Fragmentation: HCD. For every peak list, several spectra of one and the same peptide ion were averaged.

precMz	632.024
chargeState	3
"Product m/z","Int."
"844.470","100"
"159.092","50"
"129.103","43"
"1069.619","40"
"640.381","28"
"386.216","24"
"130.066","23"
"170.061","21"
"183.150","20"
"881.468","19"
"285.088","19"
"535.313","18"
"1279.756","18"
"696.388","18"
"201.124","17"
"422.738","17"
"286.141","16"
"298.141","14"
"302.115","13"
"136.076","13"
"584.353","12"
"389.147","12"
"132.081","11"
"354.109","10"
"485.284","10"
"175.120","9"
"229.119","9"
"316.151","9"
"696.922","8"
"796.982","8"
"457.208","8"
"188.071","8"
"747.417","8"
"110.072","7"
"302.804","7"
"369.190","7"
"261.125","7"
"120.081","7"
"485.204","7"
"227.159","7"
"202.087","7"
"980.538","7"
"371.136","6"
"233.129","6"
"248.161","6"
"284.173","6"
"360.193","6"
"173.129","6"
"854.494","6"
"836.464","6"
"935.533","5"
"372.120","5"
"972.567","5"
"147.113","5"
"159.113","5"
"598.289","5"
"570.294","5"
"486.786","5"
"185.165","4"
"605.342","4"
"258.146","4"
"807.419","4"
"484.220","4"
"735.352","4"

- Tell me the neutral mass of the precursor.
  1893.050 Da, which is the difference m/z − 1.00728 multiplied by 3.

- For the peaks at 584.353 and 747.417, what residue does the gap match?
  The gap comes to 163.064. The residue that fits is tyrosine (Y), residue mass 163.063.

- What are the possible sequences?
  WDSLLPLPKPYVVPGGR 0.99

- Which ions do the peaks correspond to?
  136.076 [Y immonium]; 159.092 [W immonium]; 173.129 [int SL-CO]; 175.120 [y1]; 201.124 [int SL]; 233.129 [int PY-CO]; 261.125 [int PY]; 298.141 [int DSL-H2O]; 302.115 [b2]; 316.151 [int DSL]; 360.193 [int PYV]; 369.190 [y4-NH3]; 371.136 [b3-H2O]; 386.216 [y4]; 389.147 [b3]; 422.738 [y8^2+]; 484.220 [b4-H2O]; 485.284 [y5]; 486.786 [y9^2+]; 535.313 [y10^2+]; 584.353 [y6]; 640.381 [y12^2+]; 696.388 [b12-H2O^2+]; 696.922 [y13^2+]; 747.417 [y7]; 796.982 [y15^2+]; 844.470 [y8]; 854.494 [y16^2+]; 972.567 [y9]; 1069.619 [y10]; 1279.756 [y12]

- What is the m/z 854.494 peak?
  Ion: y16^2+. m/z: 854.494. Corresponds to the last 16 residues (DSLLPLPKPYVVPGGR), charge 2+.

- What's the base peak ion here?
  Ion y8 is the peak at m/z 844.470: the last 8 residues (PYVVPGGR), charge 1+.